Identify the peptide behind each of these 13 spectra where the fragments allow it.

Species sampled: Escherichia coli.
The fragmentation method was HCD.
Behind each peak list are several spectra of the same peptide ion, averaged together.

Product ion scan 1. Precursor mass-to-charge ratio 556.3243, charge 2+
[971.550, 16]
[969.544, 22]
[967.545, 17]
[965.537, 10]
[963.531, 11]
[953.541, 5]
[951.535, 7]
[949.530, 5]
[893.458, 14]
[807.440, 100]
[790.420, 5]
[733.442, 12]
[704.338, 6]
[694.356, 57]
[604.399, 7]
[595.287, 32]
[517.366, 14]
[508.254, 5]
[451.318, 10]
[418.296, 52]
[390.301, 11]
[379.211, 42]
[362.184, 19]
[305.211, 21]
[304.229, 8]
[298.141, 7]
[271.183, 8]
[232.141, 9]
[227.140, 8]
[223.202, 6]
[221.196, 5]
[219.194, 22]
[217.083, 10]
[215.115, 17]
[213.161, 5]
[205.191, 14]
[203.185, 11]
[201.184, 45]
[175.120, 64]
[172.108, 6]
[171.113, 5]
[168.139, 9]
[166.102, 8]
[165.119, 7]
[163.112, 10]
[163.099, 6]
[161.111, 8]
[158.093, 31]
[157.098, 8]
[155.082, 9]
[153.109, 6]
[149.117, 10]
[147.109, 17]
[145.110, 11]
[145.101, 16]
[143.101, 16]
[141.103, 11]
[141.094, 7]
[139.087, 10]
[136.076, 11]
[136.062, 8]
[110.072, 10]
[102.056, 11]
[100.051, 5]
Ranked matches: {"(itraq8)-IVSEFGR": "very strong"}
Marked peaks:
ion	m/z
y1 +R	175.120
y2 +G	232.141
y3 +F	379.211
y4 +E	508.254
y5 +S	595.287
y6 +V	694.356
b1 +(itraq8)-I	418.296
b2 +V	517.366
b3 +S	604.399
b4 +E	733.442
y1-NH3	158.093
y2-NH3	215.115
y3-NH3	362.184
a1	390.301
imm E	102.056
cleaved tag	305.211

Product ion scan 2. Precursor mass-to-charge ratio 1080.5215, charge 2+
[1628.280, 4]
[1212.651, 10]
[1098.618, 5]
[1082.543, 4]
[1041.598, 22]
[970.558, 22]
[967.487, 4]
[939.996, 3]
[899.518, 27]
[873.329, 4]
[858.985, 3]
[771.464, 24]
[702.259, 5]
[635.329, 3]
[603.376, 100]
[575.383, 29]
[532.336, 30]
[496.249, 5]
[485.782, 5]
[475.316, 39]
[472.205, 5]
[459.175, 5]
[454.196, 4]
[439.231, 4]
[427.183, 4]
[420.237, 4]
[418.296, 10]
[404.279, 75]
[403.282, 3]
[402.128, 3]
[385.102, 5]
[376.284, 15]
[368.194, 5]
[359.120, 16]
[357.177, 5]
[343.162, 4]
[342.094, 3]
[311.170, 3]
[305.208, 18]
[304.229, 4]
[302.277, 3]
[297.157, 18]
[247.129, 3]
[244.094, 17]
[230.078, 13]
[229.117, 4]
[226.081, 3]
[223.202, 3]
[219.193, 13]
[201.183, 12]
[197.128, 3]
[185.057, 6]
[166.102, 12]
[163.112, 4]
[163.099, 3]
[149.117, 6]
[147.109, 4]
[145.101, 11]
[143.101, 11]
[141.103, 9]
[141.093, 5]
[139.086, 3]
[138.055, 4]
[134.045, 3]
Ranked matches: {"(itraq8)-VAGAPAQAAGNN(deam)DLDNELD": "weak", "(itraq8)-VAGAPAQAAGNNDLDN(deam)ELD": "very weak", "(itraq8)-VAGAPAQAAGN(deam)NDLDNELD": "very weak"}
Marked peaks under the best match:
ion	m/z
y1 +D	134.045
y2 +L	247.129
b1 +(itraq8)-V	404.279
b2 +A	475.316
b3 +G	532.336
b4 +A	603.376
b6 +PA	771.464
b7 +Q	899.518
b8 +A	970.558
b9 +A	1041.598
b10 +G	1098.618
b11 +N	1212.651
y2-H2O	229.117
y4-H2O	472.205
a1	376.284
a4	575.383
internal NE-H2O	226.081
internal NN(deam)	230.078
internal NE	244.094
internal PAQ	297.157
internal LDN	343.162
internal NEL	357.177
internal DNE	359.120
internal APAQ	368.194
internal GNN(deam)D	402.128
internal PAQAA	439.231
internal N(deam)DLD	459.175
internal PAQAAG	496.249
cleaved tag	305.208

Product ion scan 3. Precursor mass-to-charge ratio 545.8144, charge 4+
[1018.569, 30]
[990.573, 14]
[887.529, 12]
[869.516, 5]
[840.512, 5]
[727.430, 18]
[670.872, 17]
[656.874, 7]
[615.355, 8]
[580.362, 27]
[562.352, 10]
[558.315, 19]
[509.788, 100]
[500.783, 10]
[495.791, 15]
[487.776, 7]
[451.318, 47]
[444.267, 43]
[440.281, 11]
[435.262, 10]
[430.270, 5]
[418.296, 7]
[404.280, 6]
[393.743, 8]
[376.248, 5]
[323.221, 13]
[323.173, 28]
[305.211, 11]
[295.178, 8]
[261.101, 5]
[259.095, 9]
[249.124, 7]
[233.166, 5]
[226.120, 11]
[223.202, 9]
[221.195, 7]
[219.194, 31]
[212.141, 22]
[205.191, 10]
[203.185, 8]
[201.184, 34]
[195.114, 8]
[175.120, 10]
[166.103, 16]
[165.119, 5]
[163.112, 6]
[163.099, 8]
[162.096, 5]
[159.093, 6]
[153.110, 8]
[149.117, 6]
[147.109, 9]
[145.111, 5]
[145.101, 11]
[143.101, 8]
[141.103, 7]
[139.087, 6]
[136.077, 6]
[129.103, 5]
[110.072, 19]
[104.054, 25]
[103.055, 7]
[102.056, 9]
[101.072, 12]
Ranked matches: {"(itraq8)-RVPETMPPQLFEK(itraq8)": "very strong"}
Marked peaks:
ion	m/z
y1 +K(itraq8)	451.318
y2 +E	580.362
y3 +F	727.430
y4 +L	840.512
b4²⁺	393.743
b5 +T	887.529
b5²⁺	444.267
b6 +M	1018.569
b6²⁺	509.788
b7²⁺ +P	558.315
b9²⁺ +PQ	670.872
y2-H2O	562.352
b5-H2O	869.516
b5-H2O²⁺	435.262
b6-H2O²⁺	500.783
a6	990.573
internal PP	195.114
internal PQ	226.120
internal PPQ	323.173
imm Q	101.072
imm E	102.056
imm M	104.054
cleaved tag	305.211

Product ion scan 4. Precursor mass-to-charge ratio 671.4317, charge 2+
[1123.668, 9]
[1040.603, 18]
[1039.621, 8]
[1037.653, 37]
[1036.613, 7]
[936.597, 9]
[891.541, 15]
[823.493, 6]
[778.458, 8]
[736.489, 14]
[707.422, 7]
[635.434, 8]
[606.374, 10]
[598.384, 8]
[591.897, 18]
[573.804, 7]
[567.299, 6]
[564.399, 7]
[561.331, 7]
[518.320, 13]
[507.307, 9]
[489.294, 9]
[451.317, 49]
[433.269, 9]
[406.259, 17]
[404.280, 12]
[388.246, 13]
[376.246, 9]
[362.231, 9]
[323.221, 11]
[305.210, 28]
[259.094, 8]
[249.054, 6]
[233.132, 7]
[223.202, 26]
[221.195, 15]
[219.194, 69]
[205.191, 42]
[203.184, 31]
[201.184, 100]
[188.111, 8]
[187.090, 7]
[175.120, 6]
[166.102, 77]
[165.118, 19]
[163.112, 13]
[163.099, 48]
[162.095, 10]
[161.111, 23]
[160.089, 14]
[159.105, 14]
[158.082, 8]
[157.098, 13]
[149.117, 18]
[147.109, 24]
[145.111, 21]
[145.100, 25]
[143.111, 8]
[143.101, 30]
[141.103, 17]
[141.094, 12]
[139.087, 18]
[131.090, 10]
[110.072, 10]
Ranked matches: {"(itraq8)-TTVTALK(itraq8)": "strong"}
Marked peaks:
ion	m/z
y1 +K(itraq8)	451.317
y2 +L	564.399
y3 +A	635.434
y4 +T	736.489
y6 +TV	936.597
b1 +(itraq8)-T	406.259
b2 +T	507.307
b3 +V	606.374
b4 +T	707.422
b5 +A	778.458
b6 +L	891.541
b2-H2O	489.294
cleaved tag	305.210

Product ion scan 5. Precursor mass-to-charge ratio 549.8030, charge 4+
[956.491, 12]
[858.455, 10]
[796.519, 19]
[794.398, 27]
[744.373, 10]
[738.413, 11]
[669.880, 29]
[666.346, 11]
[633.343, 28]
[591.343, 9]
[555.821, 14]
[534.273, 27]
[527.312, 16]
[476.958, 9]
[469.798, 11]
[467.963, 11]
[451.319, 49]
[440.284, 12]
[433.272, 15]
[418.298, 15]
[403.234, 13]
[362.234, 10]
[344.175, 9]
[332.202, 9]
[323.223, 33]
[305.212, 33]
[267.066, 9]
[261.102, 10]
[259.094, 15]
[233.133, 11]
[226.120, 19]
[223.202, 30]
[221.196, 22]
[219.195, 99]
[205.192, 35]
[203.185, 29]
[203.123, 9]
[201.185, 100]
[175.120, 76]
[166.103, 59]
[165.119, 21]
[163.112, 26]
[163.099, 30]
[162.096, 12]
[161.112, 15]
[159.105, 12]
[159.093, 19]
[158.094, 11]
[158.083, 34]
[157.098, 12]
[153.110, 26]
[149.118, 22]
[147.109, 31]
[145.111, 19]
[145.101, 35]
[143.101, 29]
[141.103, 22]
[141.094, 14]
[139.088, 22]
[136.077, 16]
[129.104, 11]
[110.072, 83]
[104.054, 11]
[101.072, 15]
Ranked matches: {"(itraq8)-SK(itraq8)NN(deam)GIDPQVMVER": "strong"}
Marked peaks:
ion	m/z
y1 +R	175.120
y3 +VE	403.234
y4 +M	534.273
y5 +V	633.343
y7 +PQ	858.455
b3²⁺ +(itraq8)-SK(itraq8)N	469.798
b4²⁺ +N(deam)	527.312
b5²⁺ +G	555.821
b7²⁺ +ID	669.880
y1-NH3	158.094
y6-NH3	744.373
imm Q	101.072
imm M	104.054
cleaved tag	305.212

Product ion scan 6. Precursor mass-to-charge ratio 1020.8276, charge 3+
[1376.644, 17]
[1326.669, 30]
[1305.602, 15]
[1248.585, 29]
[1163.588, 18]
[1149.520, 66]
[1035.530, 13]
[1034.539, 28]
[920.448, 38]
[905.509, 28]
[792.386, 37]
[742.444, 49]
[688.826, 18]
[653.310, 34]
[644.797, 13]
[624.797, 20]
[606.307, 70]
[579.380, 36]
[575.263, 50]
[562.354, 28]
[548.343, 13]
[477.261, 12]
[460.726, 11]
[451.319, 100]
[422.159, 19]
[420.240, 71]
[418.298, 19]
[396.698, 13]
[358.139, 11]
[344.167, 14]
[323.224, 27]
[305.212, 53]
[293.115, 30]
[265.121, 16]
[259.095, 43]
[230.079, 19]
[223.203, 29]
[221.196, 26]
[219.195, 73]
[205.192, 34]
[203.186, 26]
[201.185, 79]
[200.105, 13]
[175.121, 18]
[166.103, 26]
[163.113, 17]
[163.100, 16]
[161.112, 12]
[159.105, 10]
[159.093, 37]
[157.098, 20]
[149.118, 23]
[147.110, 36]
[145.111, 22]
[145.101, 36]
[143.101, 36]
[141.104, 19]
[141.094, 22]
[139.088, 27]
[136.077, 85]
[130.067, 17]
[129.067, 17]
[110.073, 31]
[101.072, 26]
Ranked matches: {"(itraq8)-N(deam)GEWQNDVGAASSIYEEYYQK(itraq8)": "very strong"}
Marked peaks:
ion	m/z
y1 +K(itraq8)	451.319
y2 +Q	579.380
y3 +Y	742.444
y4 +Y	905.509
y5 +E	1034.539
y6 +E	1163.588
y7 +Y	1326.669
b1 +(itraq8)-N(deam)	420.240
b2 +G	477.261
b3 +E	606.307
b4 +W	792.386
b5 +Q	920.448
b7 +ND	1149.520
b8 +V	1248.585
b9 +G	1305.602
b10 +A	1376.644
y2-NH3	562.354
internal GA	129.067
internal VG	157.098
internal GAA	200.105
internal ND	230.079
internal EE	259.095
internal YE-CO	265.121
internal YE	293.115
internal QND	358.139
internal YEE	422.159
imm Q	101.072
imm Y	136.077
imm W	159.093
cleaved tag	305.212
y5 13C	1035.530

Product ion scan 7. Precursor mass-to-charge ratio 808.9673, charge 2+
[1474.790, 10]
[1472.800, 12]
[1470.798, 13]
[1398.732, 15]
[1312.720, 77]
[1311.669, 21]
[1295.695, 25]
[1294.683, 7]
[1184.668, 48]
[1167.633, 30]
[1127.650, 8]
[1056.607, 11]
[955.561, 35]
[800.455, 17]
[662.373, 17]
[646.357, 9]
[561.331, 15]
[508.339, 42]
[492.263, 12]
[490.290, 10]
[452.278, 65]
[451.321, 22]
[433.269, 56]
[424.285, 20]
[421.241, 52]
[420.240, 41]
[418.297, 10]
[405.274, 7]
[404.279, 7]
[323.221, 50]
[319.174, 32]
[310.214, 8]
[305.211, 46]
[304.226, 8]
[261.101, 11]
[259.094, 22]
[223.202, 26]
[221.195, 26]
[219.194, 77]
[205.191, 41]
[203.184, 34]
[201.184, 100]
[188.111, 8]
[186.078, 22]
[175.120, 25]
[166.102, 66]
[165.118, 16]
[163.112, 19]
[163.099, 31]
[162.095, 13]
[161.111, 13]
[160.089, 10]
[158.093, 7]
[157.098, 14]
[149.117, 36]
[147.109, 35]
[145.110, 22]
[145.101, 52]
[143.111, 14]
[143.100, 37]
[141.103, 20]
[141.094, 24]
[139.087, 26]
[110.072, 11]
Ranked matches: {"(itraq8)-QGATPLVVVEGSR": "very strong"}
Marked peaks:
ion	m/z
y1 +R	175.120
y3 +GS	319.174
y6 +VVE	646.357
y9 +PLV	955.561
y10 +T	1056.607
y11 +A	1127.650
y12 +G	1184.668
b1 +(itraq8)-Q	433.269
b2 +G	490.290
b3 +A	561.331
b4 +T	662.373
y1-NH3	158.093
y8-NH3²⁺	421.241
y12-NH3	1167.633
a1	405.274
parent-NH3²⁺	800.455
internal PLV	310.214
cleaved tag	305.211

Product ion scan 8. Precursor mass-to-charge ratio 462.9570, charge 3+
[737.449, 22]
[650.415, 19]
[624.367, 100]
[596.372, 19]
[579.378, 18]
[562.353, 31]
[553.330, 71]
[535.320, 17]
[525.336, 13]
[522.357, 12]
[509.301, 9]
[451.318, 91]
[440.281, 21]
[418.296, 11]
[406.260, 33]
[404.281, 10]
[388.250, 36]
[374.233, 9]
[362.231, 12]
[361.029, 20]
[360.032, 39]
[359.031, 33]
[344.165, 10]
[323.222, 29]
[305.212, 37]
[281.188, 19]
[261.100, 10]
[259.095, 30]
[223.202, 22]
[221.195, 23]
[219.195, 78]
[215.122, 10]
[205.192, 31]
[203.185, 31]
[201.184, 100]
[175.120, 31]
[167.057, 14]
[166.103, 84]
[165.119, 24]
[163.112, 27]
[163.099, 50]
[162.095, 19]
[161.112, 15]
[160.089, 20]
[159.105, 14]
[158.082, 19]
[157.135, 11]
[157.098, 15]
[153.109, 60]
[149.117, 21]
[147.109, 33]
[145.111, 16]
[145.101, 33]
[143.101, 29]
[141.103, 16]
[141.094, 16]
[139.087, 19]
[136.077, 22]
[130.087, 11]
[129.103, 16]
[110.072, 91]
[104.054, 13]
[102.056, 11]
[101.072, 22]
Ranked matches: {"(itraq8)-TFALAQK(itraq8)": "very strong"}
Marked peaks:
ion	m/z
y1 +K(itraq8)	451.318
y2 +Q	579.378
y3 +A	650.415
b1 +(itraq8)-T	406.260
b2 +F	553.330
b3 +A	624.367
b4 +L	737.449
y2-NH3	562.353
b2-H2O	535.320
a2	525.336
a3	596.372
imm Q	101.072
cleaved tag	305.212

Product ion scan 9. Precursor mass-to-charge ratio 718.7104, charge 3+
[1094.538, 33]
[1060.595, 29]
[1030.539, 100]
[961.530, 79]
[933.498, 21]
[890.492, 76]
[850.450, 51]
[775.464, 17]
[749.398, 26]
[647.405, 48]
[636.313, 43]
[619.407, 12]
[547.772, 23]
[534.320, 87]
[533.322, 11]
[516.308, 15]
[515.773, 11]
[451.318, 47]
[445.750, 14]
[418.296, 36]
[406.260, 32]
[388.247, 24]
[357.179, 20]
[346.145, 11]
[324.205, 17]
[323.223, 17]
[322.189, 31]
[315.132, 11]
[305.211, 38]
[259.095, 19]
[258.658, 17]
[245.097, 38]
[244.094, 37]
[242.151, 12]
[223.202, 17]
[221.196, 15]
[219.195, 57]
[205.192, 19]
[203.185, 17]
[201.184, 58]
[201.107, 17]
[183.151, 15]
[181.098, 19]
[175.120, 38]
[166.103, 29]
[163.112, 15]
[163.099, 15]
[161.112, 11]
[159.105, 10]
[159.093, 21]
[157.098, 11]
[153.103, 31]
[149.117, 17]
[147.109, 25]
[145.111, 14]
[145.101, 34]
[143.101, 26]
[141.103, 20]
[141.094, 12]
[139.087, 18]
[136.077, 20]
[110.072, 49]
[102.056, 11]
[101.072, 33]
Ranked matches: {"(itraq8)-TQLQDAVPM(ox)TLGQEFR": "very strong"}
Marked peaks:
ion	m/z
y1 +R	175.120
y2 +F	322.189
y5 +GQE	636.313
y6 +L	749.398
y7 +T	850.450
y9 +PM(ox)	1094.538
y9²⁺	547.772
b1 +(itraq8)-T	406.260
b2 +Q	534.320
b3 +L	647.405
b4 +Q	775.464
b5 +D	890.492
b6 +A	961.530
b7 +V	1060.595
y9-CH4SO	1030.539
y9-CH4SO²⁺	515.773
b2-H2O	516.308
a3	619.407
internal QDA	315.132
internal PM(ox)T	346.145
internal LQD	357.179
imm Q	101.072
imm E	102.056
cleaved tag	305.211

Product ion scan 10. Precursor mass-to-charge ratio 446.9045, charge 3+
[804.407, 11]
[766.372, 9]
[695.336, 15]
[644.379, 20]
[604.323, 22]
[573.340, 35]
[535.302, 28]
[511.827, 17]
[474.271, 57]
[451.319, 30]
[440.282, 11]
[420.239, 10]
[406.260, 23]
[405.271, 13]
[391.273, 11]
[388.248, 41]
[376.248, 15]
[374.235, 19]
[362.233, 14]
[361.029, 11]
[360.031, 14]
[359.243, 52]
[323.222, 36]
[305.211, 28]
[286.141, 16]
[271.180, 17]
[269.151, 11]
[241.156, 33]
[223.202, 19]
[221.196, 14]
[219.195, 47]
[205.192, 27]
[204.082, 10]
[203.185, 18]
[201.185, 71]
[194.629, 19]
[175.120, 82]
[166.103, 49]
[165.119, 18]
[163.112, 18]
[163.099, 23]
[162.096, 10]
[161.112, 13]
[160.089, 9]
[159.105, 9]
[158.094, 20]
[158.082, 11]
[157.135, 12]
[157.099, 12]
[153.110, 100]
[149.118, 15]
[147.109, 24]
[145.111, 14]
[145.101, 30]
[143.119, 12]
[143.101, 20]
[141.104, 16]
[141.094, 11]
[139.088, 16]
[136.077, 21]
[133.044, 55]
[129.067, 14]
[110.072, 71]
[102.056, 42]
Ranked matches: {"(itraq8)-TEC(cam)AVDAIR": "very strong"}
Marked peaks:
ion	m/z
y1 +R	175.120
y3 +AI	359.243
y4 +D	474.271
y5 +V	573.340
y6 +A	644.379
y7 +C(cam)	804.407
b1 +(itraq8)-T	406.260
b2 +E	535.302
b3 +C(cam)	695.336
b4 +A	766.372
y1-NH3	158.094
y2-NH3	271.180
internal AVD	286.141
imm E	102.056
imm C(cam)	133.044
cleaved tag	305.211

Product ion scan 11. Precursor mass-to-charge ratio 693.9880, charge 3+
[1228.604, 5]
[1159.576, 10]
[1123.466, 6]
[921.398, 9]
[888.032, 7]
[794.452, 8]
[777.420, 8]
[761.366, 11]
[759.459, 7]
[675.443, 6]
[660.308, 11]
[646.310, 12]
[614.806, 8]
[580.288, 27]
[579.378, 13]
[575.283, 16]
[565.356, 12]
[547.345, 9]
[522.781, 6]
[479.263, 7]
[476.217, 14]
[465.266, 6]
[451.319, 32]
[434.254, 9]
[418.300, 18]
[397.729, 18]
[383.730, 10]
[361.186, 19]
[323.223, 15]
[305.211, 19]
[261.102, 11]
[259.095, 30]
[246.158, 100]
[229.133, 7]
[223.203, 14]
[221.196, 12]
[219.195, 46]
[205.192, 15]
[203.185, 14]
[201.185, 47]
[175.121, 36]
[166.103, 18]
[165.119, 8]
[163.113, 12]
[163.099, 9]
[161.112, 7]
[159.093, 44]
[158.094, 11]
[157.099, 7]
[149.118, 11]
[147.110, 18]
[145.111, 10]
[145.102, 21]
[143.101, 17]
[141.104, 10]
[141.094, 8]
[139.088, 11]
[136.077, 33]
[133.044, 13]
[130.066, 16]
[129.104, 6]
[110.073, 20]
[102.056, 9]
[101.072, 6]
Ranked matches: {"(itraq8)-RGFEYSDC(cam)WVDDAR": "very strong"}
Marked peaks:
ion	m/z
y1 +R	175.121
y2 +A	246.158
y3 +D	361.186
y4 +D	476.217
y5 +V	575.283
y6 +W	761.366
y7 +C(cam)	921.398
y9 +SD	1123.466
b4	794.452
b4²⁺	397.729
b5²⁺ +Y	479.263
b6²⁺ +S	522.781
b7 +D	1159.576
b7²⁺	580.288
b8²⁺ +C(cam)	660.308
y1-NH3	158.094
y2-NH3	229.133
b4-NH3	777.420
imm E	102.056
imm C(cam)	133.044
imm Y	136.077
imm W	159.093
cleaved tag	305.211

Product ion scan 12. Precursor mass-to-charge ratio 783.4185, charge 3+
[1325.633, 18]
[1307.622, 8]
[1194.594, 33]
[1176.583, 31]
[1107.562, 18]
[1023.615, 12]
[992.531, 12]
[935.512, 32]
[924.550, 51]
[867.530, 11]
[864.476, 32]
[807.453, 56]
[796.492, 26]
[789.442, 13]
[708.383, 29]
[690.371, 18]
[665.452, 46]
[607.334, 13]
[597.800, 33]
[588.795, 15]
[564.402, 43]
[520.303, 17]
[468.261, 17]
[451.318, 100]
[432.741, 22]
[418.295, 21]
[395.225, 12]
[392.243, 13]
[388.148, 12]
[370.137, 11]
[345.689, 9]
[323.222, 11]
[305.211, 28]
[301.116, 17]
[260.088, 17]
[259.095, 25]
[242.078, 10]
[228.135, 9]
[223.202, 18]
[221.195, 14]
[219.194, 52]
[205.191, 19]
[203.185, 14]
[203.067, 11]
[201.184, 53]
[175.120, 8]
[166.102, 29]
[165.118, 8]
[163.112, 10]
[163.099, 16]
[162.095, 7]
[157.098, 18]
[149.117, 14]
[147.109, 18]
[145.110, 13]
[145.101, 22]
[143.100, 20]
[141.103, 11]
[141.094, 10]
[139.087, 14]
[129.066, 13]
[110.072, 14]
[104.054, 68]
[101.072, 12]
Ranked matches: {"(itraq8)-SQSTVGAGDSMVGAMTLK(itraq8)": "very strong"}
Marked peaks:
ion	m/z
y1 +K(itraq8)	451.318
y2 +L	564.402
y3 +T	665.452
y4 +M	796.492
y5 +A	867.530
y6 +G	924.550
y7 +V	1023.615
b1 +(itraq8)-S	392.243
b2 +Q	520.303
b3 +S	607.334
b4 +T	708.383
b5 +V	807.453
b6 +G	864.476
b7 +A	935.512
b8 +G	992.531
b9 +D	1107.562
b10 +S	1194.594
b11 +M	1325.633
b4-H2O	690.371
b5-H2O	789.442
b10-H2O	1176.583
b11-H2O	1307.622
internal GA	129.066
internal VG	157.098
internal DS	203.067
internal VGA	228.135
internal GDS-H2O	242.078
internal GDS	260.088
internal GAGD	301.116
imm Q	101.072
imm M	104.054
cleaved tag	305.211

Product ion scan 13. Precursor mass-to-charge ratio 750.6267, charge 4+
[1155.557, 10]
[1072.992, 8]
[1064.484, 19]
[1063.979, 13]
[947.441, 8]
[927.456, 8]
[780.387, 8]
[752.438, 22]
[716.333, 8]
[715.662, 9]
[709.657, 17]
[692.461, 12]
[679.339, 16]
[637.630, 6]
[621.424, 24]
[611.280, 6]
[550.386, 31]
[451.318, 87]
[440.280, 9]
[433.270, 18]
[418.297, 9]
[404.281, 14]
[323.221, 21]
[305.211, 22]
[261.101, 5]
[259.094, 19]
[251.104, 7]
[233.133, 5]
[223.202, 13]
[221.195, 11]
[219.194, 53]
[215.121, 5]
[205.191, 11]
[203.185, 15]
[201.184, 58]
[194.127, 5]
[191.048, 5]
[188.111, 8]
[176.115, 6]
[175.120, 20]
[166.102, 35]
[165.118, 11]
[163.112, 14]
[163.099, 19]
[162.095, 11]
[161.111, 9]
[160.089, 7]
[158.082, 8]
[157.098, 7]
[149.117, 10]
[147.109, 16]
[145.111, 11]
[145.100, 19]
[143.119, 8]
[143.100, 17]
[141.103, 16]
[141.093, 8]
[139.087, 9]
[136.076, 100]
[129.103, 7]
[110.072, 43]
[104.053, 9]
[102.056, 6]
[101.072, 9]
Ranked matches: {"(itraq8)-QMDTFIDHDRDMTFSYAAVK(itraq8)": "very strong"}
Marked peaks:
ion	m/z
y1 +K(itraq8)	451.318
y2 +V	550.386
y3 +A	621.424
y4 +A	692.461
b1 +(itraq8)-Q	433.270
b3 +MD	679.339
b4 +T	780.387
b5 +F	927.456
b7 +ID	1155.557
b13³⁺	637.630
b15²⁺ +FS	1072.992
b15³⁺	715.662
b15-H2O²⁺	1063.979
b15-NH3²⁺	1064.484
internal SY	251.104
imm Q	101.072
imm M	104.053
imm H	110.072
imm Y	136.076
cleaved tag	305.211